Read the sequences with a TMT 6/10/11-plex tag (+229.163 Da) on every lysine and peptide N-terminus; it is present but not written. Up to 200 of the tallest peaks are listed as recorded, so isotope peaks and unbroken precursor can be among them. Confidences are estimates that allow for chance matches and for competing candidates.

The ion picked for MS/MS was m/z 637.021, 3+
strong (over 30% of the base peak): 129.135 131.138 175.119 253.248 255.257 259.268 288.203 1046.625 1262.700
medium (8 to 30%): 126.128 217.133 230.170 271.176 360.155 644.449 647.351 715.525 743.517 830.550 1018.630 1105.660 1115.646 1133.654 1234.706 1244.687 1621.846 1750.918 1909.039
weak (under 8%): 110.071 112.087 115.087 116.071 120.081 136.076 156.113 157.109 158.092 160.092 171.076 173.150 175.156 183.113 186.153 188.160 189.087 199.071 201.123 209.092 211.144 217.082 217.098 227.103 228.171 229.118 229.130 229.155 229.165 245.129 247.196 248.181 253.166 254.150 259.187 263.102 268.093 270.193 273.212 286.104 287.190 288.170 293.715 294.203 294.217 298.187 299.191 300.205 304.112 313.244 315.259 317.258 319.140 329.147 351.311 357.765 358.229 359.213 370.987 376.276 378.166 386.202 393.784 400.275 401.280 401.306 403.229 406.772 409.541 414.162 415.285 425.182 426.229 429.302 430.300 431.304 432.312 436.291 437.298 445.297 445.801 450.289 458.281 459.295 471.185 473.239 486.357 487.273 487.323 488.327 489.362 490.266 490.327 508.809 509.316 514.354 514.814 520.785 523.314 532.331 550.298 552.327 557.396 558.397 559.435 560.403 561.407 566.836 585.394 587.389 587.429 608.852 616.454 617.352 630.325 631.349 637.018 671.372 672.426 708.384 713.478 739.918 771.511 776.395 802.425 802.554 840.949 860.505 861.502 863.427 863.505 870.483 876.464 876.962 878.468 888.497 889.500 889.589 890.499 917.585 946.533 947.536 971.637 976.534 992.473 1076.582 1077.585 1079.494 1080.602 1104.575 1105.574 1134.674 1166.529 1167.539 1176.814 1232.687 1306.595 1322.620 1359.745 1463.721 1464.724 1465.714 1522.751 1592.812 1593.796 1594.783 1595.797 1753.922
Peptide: KGVSSESEPFN(deam)LR
Reliability: very strong, 99%
Modifications: deamidation on N11; Elemental formula: C78[13C]8H139N19[15N]2O27; Calculated monoisotopic mass: 1908.0358 Da; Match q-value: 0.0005; Neutral mass: 1908.041 Da; Stretches of unproven order: none
Peak identities: y2 (288.203) | reporter (129.135) | reporter (131.138) | b6 (1046.625) | b8 (1262.700) | y1 (175.119) | b7 (1133.654) | tag ion (230.170) | a8 (1234.706) | a6 (1018.630) | a3 (715.525) | PFN(deam) internal (360.155) | y5 (647.351) | reporter (126.128) | a7 (1105.660) | precursor (1909.039) | b3 (743.517) | b2 (644.449) | b4 (830.550) | b8-H2O (1244.687) | y2-NH3 (271.176) | b7-H2O (1115.646) | PF-CO internal (217.133) | b11 (1621.846) | y1-NH3 (158.092) | b5++ (459.295) | y10 (1166.529) | a1 (559.435) | b9 (1359.745) | a4 (802.554) | a2 (616.454) | y7 (863.427) | y12 (1322.620) | N(deam)L-CO internal (201.123) | Imm-F (120.081) | b1 (587.429) | PF internal (245.129) | y5-NH3 (630.325) | Imm-R-NH3 (112.087) | b1++ (294.217) | precursor-NH3+++ (631.349) | b5 (917.585) | SE internal (217.082) | PFN(deam)L internal (473.239) | b5-H2O++ (450.289) | y3-NH3 (386.202) | b4-H2O++ (406.772) | y3 (403.229) | y4 (550.298) | a5 (889.589) | SE-H2O internal (199.071) | y8 (992.473) | y6 (776.395) | y1-H2O (157.109) | FN(deam) internal (263.102) | EP internal (227.103) | N(deam)L internal (229.118) | y9 (1079.494) | b11-H2O++ (802.425) | SE-CO internal (189.087) | EP-H2O internal (209.092) | SSE-H2O internal (286.104) | y2-H2O (270.193) | b9-H2O++ (671.372) | b6-H2O++ (514.814) | SSE internal (304.112) | precursor+++ (637.018) | y10 iso1 (1167.539)

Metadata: Source species: Lathyrus oleraceus subsp. oleraceus. Sample conditions: material: seed protein isolate. Digestion enzyme: trypsin. Acquired on Q Exactive.